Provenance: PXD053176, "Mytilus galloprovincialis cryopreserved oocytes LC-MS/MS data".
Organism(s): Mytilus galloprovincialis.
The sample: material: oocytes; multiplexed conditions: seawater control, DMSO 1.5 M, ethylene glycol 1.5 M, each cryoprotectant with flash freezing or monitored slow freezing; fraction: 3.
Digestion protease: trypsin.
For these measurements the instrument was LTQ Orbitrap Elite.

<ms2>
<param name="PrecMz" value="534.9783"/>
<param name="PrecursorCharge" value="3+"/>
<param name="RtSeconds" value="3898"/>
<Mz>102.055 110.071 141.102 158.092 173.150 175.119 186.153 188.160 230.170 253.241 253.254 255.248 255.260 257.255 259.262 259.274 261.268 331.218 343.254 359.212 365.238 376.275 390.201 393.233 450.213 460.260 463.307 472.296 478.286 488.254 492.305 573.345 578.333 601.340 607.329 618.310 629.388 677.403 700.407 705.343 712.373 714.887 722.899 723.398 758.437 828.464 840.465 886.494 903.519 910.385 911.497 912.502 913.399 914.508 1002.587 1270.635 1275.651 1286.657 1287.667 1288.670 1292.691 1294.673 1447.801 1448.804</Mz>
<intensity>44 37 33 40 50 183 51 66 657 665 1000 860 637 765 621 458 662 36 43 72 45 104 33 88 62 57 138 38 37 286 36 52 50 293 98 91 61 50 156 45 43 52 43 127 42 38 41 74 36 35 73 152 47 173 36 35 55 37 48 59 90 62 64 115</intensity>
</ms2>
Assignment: [+229.1629]-EELVQENK[+229.1629]R
Confidence: high, 90%
Runners-up: none in contention
PTMs: a TMT 6/10/11-plex tag on the N-terminus and a TMT 6/10/11-plex tag on K8
Elemental formula: C63[13C]8H121N17[15N]2O22
Monoisotopic mass: 1601.9143 Da
Backbone bonds with an ion: 6 of 8
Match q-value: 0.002
Taxon: Mytilus galloprovincialis
Measured neutral mass: 1601.913 Da
Termini: one end was not made by the enzyme
Marked peaks: 102.06 imm(E) | 158.09 y1-NH3 | 175.12 y1 | 230.17 intact tag | 331.22 a1 | 359.21 b1 | 460.26 a2 | 488.25 b2 | 573.35 a3 | 601.34 b3 | 629.39 y3-NH3 | 700.41 b4 | 758.44 y4-NH3 | 828.46 b5 | 886.49 y5-NH3 | 903.52 y5 | 1002.59 y6